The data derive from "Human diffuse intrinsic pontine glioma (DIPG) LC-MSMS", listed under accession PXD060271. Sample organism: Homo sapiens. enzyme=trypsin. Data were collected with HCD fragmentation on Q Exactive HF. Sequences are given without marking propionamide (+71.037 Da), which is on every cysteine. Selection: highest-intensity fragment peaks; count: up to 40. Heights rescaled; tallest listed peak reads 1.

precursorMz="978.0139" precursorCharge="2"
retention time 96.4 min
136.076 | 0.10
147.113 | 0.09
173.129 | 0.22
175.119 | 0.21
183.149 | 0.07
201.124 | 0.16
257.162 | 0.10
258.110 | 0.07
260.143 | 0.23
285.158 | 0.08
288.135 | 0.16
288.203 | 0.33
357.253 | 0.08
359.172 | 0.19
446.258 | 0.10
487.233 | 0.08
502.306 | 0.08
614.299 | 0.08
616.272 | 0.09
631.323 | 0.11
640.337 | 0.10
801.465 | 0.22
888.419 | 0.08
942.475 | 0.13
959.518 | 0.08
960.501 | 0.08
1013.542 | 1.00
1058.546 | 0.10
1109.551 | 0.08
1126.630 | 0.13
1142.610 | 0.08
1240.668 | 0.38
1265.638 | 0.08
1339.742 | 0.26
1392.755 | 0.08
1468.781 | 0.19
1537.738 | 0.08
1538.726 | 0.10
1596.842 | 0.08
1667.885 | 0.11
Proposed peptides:
1. CLAQEVNIPDWIVDLR (prob. 99%)
PTMs: only the fixed ones
Calculated mass: 1953.9982 Da
Error: +7.7 ppm
Intensity explained: 65%
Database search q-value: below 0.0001
Protein match: Ribosomal biogenesis protein LAS1L (LAS1L, Q9Y4W2)
Organism: Homo sapiens
Matched peaks: 175.119 (y1), 288.203 (y2), 502.306 (y4), 801.465 (y6), 1013.542 (y8), 1126.630 (y9), 1240.668 (y10), 1339.742 (y11), 1468.781 (y12), 1596.842 (y13), 1667.885 (y14), 288.135 (b2), 359.172 (b3), 487.233 (b4), 616.272 (b5), 942.475 (b8), 260.143 (a2), 258.110 (QE internal)